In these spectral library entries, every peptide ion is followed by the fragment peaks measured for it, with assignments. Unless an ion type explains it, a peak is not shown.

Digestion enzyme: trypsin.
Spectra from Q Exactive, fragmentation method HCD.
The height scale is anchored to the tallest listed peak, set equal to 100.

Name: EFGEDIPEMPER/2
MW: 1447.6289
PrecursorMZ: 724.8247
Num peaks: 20
102.056 15 a1
104.053 10 Imm-M
120.081 42 Imm-F
175.119 19 y1
249.124 31 a2
259.108 20 b2-H2O
277.118 8 b2
284.088 15 internal GED-H2O
302.098 24 internal GED
334.140 7 b3
358.143 5 internal PEM
384.188 14 y3-NH3
401.215 15 y3
449.168 5 internal FGED
532.255 27 y4
560.197 4 b5-H2O
758.351 100 y6
871.436 21 y7
986.462 12 y8
1172.524 10 y10
P(correct): 99%

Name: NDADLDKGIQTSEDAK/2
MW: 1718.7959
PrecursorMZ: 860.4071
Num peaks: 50
129.103 100 y1-H2O
130.087 33 y1-NH3
143.118 8 internal GI-CO
147.113 57 y1
159.077 11 internal DA-CO
171.077 8 internal TS-H2O
171.113 10 internal GI
187.072 17 internal DA
189.087 8 internal TS
199.072 9 internal SE-H2O
200.140 13 y2-H2O
201.124 16 y2-NH3
202.083 21 a2
213.051 11 b2-NH3
217.082 12 internal SE
218.150 76 y2
229.119 10 internal DL
230.077 88 b2
230.114 8 internal QT
244.129 13 internal DK
284.088 20 b3-NH3
300.156 9 internal ADL
301.114 36 b3
302.099 15 internal DAD
332.109 12 internal SED
333.177 26 y3
399.115 22 b4-NH3
415.183 9 b8++
416.142 62 b4
462.219 8 y4
529.228 12 b5
549.249 24 y5
644.253 11 b6
650.300 35 y6
745.873 15 y14++
760.346 8 y7-H2O
761.331 24 y7-NH3
778.362 25 y7
829.369 18 b8
851.896 9 prec-NH3++
891.439 15 y8
914.462 8 a9
942.458 9 b9
948.464 75 y9
1076.557 36 y10
1191.587 34 y11
1304.666 16 y12
1419.696 10 y13
1490.737 8 y14
1502.669 10 b14
P(correct): 99%